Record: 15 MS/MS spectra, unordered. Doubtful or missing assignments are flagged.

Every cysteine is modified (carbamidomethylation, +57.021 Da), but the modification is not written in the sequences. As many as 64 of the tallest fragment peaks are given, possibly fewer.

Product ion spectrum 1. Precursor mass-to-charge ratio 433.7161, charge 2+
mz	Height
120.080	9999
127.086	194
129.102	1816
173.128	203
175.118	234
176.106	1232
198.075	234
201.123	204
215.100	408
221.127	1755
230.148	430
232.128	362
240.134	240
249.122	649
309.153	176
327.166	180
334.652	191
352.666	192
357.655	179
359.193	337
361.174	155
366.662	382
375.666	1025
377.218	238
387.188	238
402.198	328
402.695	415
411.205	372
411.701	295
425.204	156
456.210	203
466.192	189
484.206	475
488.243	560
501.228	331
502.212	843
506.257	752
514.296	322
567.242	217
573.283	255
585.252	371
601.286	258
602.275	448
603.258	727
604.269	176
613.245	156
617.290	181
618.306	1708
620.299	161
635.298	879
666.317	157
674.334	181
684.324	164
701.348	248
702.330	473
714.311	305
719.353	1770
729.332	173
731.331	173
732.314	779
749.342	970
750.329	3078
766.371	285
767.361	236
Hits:
#1 FTKEENV 99%
Modifications: none; Monoisotopic mass: 865.4181 Da; Bonds covered: 6 of 6; Precursor neutral mass: 865.418 Da
Ions assigned:
120.080	immonium F
215.100	y2-NH3
221.127	a2
230.148	TK internal
232.128	y2
249.122	b2
309.153	b5-H2O²⁺
359.193	TKE internal
361.174	y3
366.662	b6-NH3²⁺
377.218	b3
387.188	KEE internal
425.204	prec-NH3²⁺
488.243	b4-H2O
501.228	KEEN internal
506.257	b4
601.286	y5-NH3
617.290	b5-H2O
618.306	y5
635.298	b5
701.348	y6-H2O
702.330	y6-NH3
719.353	y6
731.331	b6-H2O
732.314	b6-NH3
749.342	b6

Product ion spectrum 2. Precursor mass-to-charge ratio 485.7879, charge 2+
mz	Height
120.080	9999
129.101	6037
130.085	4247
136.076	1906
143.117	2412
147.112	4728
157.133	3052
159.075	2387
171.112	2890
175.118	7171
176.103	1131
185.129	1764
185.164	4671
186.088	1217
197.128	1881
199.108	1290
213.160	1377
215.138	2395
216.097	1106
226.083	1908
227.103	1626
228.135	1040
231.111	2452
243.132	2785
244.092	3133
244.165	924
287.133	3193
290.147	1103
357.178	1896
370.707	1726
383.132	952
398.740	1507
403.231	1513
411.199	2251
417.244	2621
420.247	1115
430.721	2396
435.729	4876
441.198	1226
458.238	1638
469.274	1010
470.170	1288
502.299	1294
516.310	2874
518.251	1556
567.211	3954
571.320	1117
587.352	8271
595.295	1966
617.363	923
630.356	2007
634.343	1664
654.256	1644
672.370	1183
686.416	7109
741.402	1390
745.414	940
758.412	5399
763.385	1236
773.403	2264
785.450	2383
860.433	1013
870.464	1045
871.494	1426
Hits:
#1 LVQQVIDR 99%
Modifications: none; Monoisotopic mass: 969.5607 Da; Bonds covered: 6 of 7; Precursor neutral mass: 969.561 Da
Ions assigned:
175.118	y1
185.164	a2
213.160	b2
290.147	y2
370.707	y6-H2O²⁺
403.231	y3
420.247	y7-H2O²⁺
469.274	b4
502.299	y4
630.356	y5
741.402	y6-NH3
758.412	y6

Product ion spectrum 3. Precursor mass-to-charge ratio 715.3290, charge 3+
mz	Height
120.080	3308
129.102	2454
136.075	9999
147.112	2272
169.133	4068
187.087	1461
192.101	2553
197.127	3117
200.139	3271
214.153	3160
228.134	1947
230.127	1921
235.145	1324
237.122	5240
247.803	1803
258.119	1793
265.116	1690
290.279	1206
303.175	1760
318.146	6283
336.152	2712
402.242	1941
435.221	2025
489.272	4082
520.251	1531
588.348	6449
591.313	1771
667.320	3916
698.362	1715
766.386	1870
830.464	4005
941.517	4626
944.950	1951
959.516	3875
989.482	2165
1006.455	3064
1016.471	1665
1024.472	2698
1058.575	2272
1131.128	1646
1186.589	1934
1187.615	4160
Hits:
#1 ATYVPVEDNMEEVFNMQK 90%
Modifications: none; Monoisotopic mass: 2142.9602 Da; Bonds covered: 7 of 17; Precursor neutral mass: 2142.965 Da
Ions assigned:
120.080	immonium F
129.102	y1-H2O
136.075	immonium Y
147.112	y1
318.146	b3-H2O
336.152	b3
435.221	b4
520.251	y4
667.320	y5
766.386	y6
1006.455	y8-H2O
1024.472	y8

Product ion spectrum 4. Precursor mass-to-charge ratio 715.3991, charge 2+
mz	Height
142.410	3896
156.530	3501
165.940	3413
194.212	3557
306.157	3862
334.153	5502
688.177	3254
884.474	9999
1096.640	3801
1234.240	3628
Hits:
#1 WFVLPIEVAEAR 60%
#2 anything else 40%
Precursor neutral mass: 1428.784 Da
Ions assigned:
306.157	a2
334.153	b2
884.474	y8
1096.640	y10

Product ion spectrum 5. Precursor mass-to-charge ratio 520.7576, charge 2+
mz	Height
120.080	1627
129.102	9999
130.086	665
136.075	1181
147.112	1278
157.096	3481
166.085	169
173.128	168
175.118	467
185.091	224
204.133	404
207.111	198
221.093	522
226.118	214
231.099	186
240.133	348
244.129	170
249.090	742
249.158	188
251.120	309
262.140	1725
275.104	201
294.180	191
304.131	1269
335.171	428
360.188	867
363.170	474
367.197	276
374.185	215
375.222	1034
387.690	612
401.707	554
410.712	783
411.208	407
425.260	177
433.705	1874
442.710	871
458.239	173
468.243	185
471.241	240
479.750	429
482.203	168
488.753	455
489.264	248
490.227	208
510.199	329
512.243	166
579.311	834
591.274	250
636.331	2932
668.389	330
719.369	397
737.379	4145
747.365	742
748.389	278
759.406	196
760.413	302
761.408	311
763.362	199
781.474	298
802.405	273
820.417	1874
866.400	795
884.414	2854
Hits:
#1 GVM[Oxidation]TGGFIDK 99%
Modifications: oxidation on M3; Monoisotopic mass: 1039.5008 Da; Bonds covered: 7 of 9; Precursor neutral mass: 1039.501 Da
Ions assigned:
120.080	immonium F
129.102	a2
130.086	y1-NH3
147.112	y1
157.096	b2
221.093	M[Oxidation]T-CO internal
240.133	b3-CH4SO
244.129	y2-H2O
249.090	M[Oxidation]T internal
262.140	y2
304.131	b3
360.188	y7-H2O²⁺
375.222	y3
410.712	y8-CH4SO²⁺
433.705	y8-H2O²⁺
442.710	y8²⁺
488.753	prec-CH4SO²⁺
512.243	prec-NH3²⁺
579.311	y5
636.331	y6
719.369	y7-H2O
737.379	y7
820.417	y8-CH4SO
866.400	y8-H2O
884.414	y8

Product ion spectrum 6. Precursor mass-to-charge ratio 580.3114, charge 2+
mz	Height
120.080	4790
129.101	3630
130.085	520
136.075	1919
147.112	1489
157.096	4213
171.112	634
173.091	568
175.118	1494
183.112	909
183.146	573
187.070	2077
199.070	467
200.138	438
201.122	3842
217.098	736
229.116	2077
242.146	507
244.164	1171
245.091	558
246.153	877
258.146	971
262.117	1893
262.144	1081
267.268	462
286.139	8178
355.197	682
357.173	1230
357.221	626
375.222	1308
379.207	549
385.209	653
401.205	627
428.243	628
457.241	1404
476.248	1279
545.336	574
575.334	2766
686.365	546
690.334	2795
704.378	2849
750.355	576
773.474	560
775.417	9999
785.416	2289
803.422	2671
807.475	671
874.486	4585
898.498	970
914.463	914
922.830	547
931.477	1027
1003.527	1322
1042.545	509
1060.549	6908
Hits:
#1 VGEVAESILDK 99%
Modifications: none; Monoisotopic mass: 1158.6132 Da; Bonds covered: 9 of 10; Precursor neutral mass: 1158.608 Da
Ions assigned:
129.101	a2
130.085	y1-NH3
147.112	y1
157.096	b2
171.112	VA internal
183.112	SI-H2O internal
187.070	GE internal
201.122	SI internal
229.116	EV internal
258.146	a3
262.144	y2
286.139	b3
357.173	GEVA internal
375.222	y3
379.207	y7-H2O²⁺
385.209	b4
401.205	AESI internal
575.334	y5
686.365	y6-H2O
704.378	y6
775.417	y7
874.486	y8
898.498	b9
1003.527	y9
1042.545	y10-H2O
1060.549	y10

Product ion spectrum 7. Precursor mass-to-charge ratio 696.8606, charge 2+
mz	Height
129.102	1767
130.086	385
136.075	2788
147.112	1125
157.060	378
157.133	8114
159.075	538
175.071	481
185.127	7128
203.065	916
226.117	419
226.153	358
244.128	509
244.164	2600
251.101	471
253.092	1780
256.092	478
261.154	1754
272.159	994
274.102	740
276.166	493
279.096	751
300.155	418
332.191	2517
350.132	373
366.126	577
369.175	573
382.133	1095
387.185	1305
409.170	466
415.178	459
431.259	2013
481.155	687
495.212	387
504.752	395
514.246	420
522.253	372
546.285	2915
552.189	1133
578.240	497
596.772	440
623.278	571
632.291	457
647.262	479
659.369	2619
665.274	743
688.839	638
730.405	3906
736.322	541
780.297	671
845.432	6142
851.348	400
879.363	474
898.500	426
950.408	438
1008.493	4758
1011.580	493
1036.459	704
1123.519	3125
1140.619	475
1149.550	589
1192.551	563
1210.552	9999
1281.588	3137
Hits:
#1 DHELQIADNIPK 90%
Modifications: none; Monoisotopic mass: 1391.7045 Da; Bonds covered: 7 of 11; Precursor neutral mass: 1391.707 Da
Ions assigned:
129.102	y1-H2O
130.086	y1-NH3
147.112	y1
226.153	y2-H2O
244.164	y2
253.092	b2
382.133	b3
495.212	b4
623.278	b5
898.500	y8
1011.580	y9
1036.459	b9
1140.619	y10
1149.550	b10

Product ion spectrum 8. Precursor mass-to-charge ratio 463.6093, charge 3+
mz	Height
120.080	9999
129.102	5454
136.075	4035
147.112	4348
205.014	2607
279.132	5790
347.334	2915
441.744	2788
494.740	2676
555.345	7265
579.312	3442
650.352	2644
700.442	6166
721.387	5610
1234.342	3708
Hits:
#1 KIAELLAAIDGFK 90%
Modifications: none; Monoisotopic mass: 1387.8075 Da; Bonds covered: 5 of 12; Precursor neutral mass: 1387.806 Da
Ions assigned:
120.080	immonium F
129.102	y1-H2O
147.112	y1
555.345	b5
579.312	y5
650.352	y6
721.387	y7

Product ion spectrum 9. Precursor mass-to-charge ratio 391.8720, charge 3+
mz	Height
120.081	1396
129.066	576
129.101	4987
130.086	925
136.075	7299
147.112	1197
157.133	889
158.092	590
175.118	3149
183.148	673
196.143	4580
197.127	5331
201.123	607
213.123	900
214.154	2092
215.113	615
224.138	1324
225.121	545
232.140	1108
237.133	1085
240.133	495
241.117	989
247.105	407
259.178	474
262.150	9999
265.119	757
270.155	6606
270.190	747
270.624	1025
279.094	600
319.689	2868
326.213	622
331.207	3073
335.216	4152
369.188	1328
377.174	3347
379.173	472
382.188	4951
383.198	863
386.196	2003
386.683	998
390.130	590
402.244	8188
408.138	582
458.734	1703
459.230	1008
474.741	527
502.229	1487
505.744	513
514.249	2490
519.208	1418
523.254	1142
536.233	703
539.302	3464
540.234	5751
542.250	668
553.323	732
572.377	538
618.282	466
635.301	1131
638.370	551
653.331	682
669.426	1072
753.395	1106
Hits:
#1 KEYDVHAVGR 99%
Modifications: none; Monoisotopic mass: 1172.5938 Da; Bonds covered: 9 of 9; Precursor neutral mass: 1172.594 Da
Ions assigned:
136.075	immonium Y
158.092	y1-NH3
175.118	y1
215.113	y2-NH3
232.140	y2
237.133	VH internal
240.133	b2-H2O
241.117	b2-NH3
270.155	y5²⁺
279.094	YD internal
319.689	y6²⁺
331.207	y3
386.196	prec-NH3³⁺
386.683	b6²⁺
390.130	EYD-H2O internal
402.244	y4
408.138	EYD internal
458.734	y8²⁺
514.249	y9-H2O²⁺
519.208	b4-NH3
523.254	y9²⁺
536.233	b4
539.302	y5
635.301	b5
638.370	y6
753.395	y7

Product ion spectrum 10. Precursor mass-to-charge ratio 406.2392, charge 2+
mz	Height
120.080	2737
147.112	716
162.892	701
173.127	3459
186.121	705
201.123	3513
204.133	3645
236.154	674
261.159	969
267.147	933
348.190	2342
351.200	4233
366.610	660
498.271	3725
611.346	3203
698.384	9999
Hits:
#1 ISLFFGK 99%
Modifications: none; Monoisotopic mass: 810.4640 Da; Bonds covered: 6 of 6; Precursor neutral mass: 810.464 Da
Ions assigned:
120.080	immonium F
147.112	y1
173.127	a2
186.121	y2-H2O
201.123	b2
204.133	y2
261.159	LF internal
348.190	SLF internal
351.200	y3
498.271	y4
611.346	y5
698.384	y6

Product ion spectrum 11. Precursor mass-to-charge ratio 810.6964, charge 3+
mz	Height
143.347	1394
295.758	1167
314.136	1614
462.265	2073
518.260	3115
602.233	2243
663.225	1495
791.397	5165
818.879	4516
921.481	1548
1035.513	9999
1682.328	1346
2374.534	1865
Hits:
#1 SDDDTFLPTDSSNPFSNQSSLR 60%
#2 anything else 40%
Precursor neutral mass: 2429.067 Da
Ions assigned:
314.136	PTD internal
462.265	y4
518.260	y9²⁺
663.225	b6-H2O
791.397	y7
818.879	y15²⁺
1035.513	y9

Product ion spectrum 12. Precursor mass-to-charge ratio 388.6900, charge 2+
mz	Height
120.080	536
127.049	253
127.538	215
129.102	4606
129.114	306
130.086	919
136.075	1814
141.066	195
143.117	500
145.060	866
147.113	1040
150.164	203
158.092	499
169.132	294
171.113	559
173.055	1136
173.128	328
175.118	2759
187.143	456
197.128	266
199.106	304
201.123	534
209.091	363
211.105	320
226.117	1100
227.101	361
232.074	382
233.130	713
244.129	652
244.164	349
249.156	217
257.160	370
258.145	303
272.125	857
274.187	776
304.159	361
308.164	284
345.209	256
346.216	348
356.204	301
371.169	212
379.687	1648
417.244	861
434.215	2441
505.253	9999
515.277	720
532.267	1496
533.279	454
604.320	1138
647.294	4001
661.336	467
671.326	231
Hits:
#1 DGVACVR 99%
Modifications: only the fixed ones; Monoisotopic mass: 775.3647 Da; Bonds covered: 6 of 6; Precursor neutral mass: 775.365 Da
Ions assigned:
129.114	immonium R
143.117	VA-CO internal
145.060	a2
158.092	y1-NH3
171.113	VA internal
173.055	b2
175.118	y1
232.074	AC internal
244.129	a3
257.160	y2-NH3
272.125	b3
274.187	y2
434.215	y3
505.253	y4
604.320	y5
661.336	y6

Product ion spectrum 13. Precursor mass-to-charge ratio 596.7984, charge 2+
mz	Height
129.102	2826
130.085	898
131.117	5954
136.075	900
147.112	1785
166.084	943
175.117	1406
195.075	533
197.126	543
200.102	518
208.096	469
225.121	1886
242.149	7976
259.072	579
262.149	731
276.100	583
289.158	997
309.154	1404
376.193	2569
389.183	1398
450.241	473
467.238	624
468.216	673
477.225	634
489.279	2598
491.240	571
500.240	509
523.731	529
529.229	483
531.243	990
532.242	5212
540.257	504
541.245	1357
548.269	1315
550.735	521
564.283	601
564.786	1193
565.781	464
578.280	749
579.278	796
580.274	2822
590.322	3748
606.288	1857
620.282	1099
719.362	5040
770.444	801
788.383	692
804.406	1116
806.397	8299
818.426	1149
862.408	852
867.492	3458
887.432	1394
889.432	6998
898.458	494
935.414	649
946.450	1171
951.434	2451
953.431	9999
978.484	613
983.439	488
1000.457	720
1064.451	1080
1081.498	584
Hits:
#1 LQM[Oxidation]ALEESQK 99%
Modifications: oxidation on M3; Monoisotopic mass: 1191.5805 Da; Bonds covered: 6 of 9; Precursor neutral mass: 1191.582 Da
Ions assigned:
129.102	y1-H2O
130.085	y1-NH3
147.112	y1
225.121	b2-NH3
242.149	b2
389.183	b3
491.240	y4
531.243	y9-H2O²⁺
540.257	y9²⁺
620.282	y5
804.406	y7
951.434	y8

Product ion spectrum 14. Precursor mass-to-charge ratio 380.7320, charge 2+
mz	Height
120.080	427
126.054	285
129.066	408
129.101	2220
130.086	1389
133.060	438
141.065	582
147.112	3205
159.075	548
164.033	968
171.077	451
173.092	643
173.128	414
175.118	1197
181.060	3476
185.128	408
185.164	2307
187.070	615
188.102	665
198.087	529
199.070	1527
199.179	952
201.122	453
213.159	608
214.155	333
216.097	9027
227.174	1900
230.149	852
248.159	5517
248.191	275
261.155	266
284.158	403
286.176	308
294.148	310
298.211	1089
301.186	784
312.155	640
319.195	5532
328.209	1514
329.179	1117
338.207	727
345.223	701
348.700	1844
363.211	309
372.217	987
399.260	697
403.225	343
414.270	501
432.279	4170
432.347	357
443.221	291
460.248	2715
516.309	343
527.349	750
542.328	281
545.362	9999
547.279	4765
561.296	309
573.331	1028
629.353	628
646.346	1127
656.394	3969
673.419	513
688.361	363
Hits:
#1 SQLLATK 99%
Modifications: none; Monoisotopic mass: 759.4491 Da; Bonds covered: 6 of 6; Precursor neutral mass: 759.449 Da
Ions assigned:
129.101	y1-H2O
130.086	y1-NH3
147.112	y1
173.092	AT internal
185.128	LA internal
188.102	a2
198.087	b2-H2O
199.070	b2-NH3
199.179	LL-CO internal
216.097	b2
227.174	LL internal
230.149	y2-H2O
248.159	y2
286.176	LAT internal
298.211	LLA internal
301.186	a3
312.155	b3-NH3
319.195	y3
328.209	y6-H2O²⁺
329.179	b3
372.217	prec-NH3²⁺
399.260	LLAT internal
414.270	y4-H2O
432.279	y4
527.349	y5-H2O
545.362	y5
656.394	y6-NH3
673.419	y6

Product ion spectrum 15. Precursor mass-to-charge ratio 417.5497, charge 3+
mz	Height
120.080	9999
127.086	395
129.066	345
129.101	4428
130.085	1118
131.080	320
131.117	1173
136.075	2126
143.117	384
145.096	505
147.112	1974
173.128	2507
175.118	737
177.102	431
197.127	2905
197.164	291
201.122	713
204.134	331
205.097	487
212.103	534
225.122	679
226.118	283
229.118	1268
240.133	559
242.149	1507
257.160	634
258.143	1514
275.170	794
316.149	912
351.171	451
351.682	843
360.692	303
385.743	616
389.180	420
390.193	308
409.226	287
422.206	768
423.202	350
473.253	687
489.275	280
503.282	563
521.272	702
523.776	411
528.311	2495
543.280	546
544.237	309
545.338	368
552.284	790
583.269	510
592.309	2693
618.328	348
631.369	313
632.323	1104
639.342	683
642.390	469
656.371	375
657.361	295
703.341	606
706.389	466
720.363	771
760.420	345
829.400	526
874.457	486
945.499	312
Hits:
#1 FGTANEKIDQK 99%
Modifications: none; Monoisotopic mass: 1249.6303 Da; Bonds covered: 10 of 10; Precursor neutral mass: 1249.627 Da
Ions assigned:
120.080	immonium F
129.101	y1-H2O
130.085	y1-NH3
147.112	y1
177.102	a2
205.097	b2
257.160	y2-H2O
258.143	y2-NH3
275.170	y2
390.193	y3
473.253	y8²⁺
503.282	y4
523.776	y9²⁺
543.280	y10-H2O²⁺
552.284	y10²⁺
631.369	y5
760.420	y6
874.457	y7
945.499	y8

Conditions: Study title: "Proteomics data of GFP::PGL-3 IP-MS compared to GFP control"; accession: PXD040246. Sample: Caenorhabditis elegans. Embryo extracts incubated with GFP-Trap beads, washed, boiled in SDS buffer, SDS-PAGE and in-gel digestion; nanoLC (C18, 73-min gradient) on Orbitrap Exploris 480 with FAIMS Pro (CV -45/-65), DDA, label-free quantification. The enzyme used for digestion was trypsin. The spectra come from Orbitrap Exploris 480, and fragmentation was by HCD.